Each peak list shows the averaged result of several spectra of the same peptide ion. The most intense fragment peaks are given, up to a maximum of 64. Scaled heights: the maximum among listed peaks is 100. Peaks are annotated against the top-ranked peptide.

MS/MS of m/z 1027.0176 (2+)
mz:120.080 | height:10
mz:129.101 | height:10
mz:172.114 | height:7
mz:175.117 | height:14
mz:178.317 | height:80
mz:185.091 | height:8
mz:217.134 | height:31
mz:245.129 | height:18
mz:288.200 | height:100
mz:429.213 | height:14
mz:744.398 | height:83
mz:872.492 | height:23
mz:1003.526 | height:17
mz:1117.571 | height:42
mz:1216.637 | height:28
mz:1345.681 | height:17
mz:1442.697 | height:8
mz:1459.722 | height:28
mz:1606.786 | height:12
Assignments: 175.117 [y1 +R]; 288.200 [y2 +L]; 744.398 [y6]; 872.492 [y7 +K]; 1003.526 [y8 +M]; 1117.571 [y9 +N]; 1216.637 [y10 +V]; 1345.681 [y11 +E]; 1459.722 [y12 +N]; 1606.786 [y13 +F]; 245.129 [b2 +ML]; 1442.697 [y12-NH3]; 429.213 [b4-H2O]; 217.134 [a2]; 120.080 [imm(F)]
Putative peptide: MLTTFNEVNMKPIMDLR [secure, 99%]
Calculated mass: 2052.0206 Da
Explained intensity: 81%
Residues the ladder does not order: M1-L2, P12-D15

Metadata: Sample origin: Escherichia coli. Fragmentation technique: HCD.